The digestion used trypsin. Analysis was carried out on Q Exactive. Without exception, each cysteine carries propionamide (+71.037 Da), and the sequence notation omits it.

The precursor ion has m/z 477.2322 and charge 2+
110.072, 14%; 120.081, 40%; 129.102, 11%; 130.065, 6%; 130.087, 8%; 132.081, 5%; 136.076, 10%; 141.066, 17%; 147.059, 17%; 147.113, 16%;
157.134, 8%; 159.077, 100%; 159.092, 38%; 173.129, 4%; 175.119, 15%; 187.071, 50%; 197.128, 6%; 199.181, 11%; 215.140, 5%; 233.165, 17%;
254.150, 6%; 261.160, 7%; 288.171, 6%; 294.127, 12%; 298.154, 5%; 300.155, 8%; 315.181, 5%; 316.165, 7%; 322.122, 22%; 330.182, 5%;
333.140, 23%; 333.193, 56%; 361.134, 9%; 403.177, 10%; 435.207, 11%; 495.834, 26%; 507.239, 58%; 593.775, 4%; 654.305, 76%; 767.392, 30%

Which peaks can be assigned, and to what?
159.077 (a2) | 654.305 (y4) | 507.239 (y3) | 333.193 (y2) | 187.071 (b2) | 120.081 (F immonium) | 159.092 (W immonium) | 767.392 (y5) | 333.140 (CW-28 internal) | 322.122 (FC internal) | 233.165 (LF-28 internal) | 147.113 (y1) | 294.127 (FC-28 internal) | 129.102 (y1-18) | 435.207 (LFC internal) | 361.134 (CW internal) | 300.155 (b3) | 130.087 (y1-17) | 316.165 (y2-17) | 261.160 (LF internal) | 315.181 (y2-18)

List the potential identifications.
DALFCWK - 99%